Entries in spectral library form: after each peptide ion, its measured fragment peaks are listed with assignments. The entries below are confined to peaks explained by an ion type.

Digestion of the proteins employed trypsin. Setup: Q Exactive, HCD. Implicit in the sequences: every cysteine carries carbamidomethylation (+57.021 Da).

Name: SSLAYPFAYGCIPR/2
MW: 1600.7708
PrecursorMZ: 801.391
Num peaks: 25
120.080 7 immonium F
136.075 10 immonium Y
173.128 4 internal-SL-CO
175.118 8 y(1)
185.128 4 internal-LA
201.123 6 internal-SL
245.127 3 internal-PF
270.144 18 b(3)-H2O
272.167 5 y(2)
288.154 18 b(3)
331.196 3 a(4)
341.180 7 b(4)-H2O
359.191 26 b(4)
494.260 5 a(5)
504.241 4 b(5)-H2O
522.253 4 b(5)
540.766 13 y(9)++
602.299 7 y(5)
622.297 6 y(10)++
765.369 9 y(6)
836.404 8 y(7)
983.474 7 y(8)
1080.524 100 y(9)
1243.587 15 y(10)
1314.627 5 y(11)
Confidence in the match: 99%

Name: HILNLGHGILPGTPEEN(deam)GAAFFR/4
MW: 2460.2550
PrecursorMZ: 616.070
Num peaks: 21
175.118 33 y(1)
199.107 35 internal-TP
199.180 44 internal-IL-CO
227.101 46 internal-PE
227.174 40 internal-IL
356.145 29 internal-PEE
421.733 44 b(8)++
469.254 30 y(3)
478.276 59 b(4)
534.817 88 b(10)++
540.293 36 y(4)
560.755 23 y(10)-H2O++
569.756 49 y(10)++
611.854 29 b(12)++
653.372 42 b(13)-H2O++
662.379 26 b(13)++
668.350 52 y(6)
783.374 100 y(7)
912.417 78 y(8)
1041.458 29 y(9)
1068.629 61 b(10)
Confidence in the match: 99%